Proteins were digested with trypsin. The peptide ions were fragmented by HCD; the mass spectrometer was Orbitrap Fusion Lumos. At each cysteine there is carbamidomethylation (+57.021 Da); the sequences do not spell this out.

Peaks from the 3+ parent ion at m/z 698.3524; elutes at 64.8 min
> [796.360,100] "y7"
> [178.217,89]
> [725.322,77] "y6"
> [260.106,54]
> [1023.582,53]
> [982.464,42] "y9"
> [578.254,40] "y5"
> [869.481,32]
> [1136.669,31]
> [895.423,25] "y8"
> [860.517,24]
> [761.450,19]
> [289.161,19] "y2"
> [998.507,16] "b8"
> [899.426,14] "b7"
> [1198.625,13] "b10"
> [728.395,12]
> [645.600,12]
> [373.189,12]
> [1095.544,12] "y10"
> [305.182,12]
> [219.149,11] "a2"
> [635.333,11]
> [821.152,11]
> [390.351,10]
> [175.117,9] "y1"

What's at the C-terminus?
That is arginine (R).

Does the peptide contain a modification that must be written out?
Yes, it is modified: a diglycine remnant of ubiquitin on K6.

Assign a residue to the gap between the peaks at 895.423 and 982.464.
The gap amounts to 87.041; the matching residue is serine (S) at residue mass 87.032.

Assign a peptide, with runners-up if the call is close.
{"FVGHTK[GG]DVLSVAFSSDNR": "99%"}